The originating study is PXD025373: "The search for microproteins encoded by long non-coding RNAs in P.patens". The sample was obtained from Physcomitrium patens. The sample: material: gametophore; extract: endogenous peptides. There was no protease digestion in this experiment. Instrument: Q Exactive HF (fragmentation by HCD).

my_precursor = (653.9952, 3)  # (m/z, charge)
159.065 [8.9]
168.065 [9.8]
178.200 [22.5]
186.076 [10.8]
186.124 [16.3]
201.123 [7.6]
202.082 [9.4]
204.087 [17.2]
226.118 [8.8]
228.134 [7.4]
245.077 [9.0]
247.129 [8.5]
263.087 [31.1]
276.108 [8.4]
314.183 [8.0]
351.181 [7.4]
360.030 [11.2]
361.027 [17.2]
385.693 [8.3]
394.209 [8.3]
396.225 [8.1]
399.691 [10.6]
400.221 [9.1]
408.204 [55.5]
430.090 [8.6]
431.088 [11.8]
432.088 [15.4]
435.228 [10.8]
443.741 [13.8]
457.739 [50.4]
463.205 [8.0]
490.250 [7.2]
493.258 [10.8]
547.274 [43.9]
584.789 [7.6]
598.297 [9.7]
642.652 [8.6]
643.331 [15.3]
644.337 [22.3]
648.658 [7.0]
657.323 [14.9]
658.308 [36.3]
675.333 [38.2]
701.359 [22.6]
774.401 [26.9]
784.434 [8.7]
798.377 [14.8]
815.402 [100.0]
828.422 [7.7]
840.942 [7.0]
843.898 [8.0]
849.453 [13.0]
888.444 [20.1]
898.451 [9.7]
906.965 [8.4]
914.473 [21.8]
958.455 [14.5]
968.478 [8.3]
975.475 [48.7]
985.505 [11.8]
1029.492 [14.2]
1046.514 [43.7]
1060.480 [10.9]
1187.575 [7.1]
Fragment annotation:
815.402 → b(9)
408.204 → b(9)++
457.739 → b(10)++
975.475 → y(9)
547.274 → y(5)
1046.514 → y(10)
675.333 → y(6)
658.308 → y(6)-NH3
263.087 → y(2)
774.401 → y(7)
701.359 → b(8)
644.337 → b(7)
914.473 → b(10)
888.444 → y(8)
186.124 → int. GK
643.331 → b(14)++
657.323 → y(6)-H2O
798.377 → b(9)-NH3
958.455 → y(9)-NH3
1029.492 → y(10)-NH3
849.453 → b(18)++
985.505 → b(11)
493.258 → b(11)++
399.691 → b(9)-NH3++
898.451 → b(19)-NH3++
202.082 → int. SN
400.221 → int. GKVD
245.077 → y(2)-H2O
226.118 → b(3)-H2O
906.965 → b(19)++
968.478 → b(11)-NH3
314.183 → int. QGK
584.789 → b(13)-H2O++
228.134 → int. VQ
351.181 → b(8)++
490.250 → y(4)
840.942 → b(18)-NH3++
Sequence: SGVKSNAGNVASNVQGKVDE, probability 99%
Elemental formula: C79H134N26O32 | Theoretical neutral mass: 1958.9657 Da | Error: -1.0 ppm | Share of listed intensity explained: 74% | Bond coverage: 12 of 19 | Protein match: Uncharacterized protein (LOC112281944, A9RJU4) | Location: 219-238 | Measured neutral mass: 1958.964 Da